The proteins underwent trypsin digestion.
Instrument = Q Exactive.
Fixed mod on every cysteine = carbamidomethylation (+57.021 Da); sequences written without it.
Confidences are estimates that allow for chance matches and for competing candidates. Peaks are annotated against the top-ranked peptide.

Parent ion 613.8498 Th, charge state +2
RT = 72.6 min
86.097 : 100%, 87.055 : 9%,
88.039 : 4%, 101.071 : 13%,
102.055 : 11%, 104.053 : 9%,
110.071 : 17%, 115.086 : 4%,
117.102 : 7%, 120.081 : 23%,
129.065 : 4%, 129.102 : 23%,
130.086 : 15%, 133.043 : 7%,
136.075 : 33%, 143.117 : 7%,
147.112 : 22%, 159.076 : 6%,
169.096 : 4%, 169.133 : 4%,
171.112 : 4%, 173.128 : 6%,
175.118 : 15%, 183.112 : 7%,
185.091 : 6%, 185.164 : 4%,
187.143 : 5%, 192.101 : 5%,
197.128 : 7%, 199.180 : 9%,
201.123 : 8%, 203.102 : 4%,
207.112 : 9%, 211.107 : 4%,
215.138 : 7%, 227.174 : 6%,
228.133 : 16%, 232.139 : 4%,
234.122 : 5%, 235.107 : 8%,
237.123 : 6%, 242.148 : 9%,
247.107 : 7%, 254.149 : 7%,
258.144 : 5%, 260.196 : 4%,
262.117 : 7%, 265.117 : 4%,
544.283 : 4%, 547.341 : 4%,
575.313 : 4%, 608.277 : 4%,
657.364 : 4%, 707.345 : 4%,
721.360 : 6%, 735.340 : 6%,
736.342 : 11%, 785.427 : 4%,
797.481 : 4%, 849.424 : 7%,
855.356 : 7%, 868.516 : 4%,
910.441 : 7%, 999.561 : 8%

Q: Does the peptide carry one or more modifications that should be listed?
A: No reportable modification.

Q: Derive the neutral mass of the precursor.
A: 1225.685 Da, the result of (m/z minus 1.00728) times 2.

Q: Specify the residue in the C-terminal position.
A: That is lysine (K).

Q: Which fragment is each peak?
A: 147.112 = y_1; 260.196 = y_2; 547.341 = y_5; 797.481 = y_7; 868.516 = y_8; 999.561 = y_9; 228.133 = b_2; 129.102 = y_1-H2O; 130.086 = y_1-NH3; 211.107 = b_2-NH3; 86.097 = immonium L/I; 101.071 = immonium Q; 104.053 = immonium M; 110.071 = immonium H

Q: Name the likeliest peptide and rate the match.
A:
  VQMAHISSLIK, 0.99

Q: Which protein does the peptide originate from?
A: Proteasome 26S subunit, non-ATPase 11 (PSMD11, A0A671YP00), residues 345 to 355.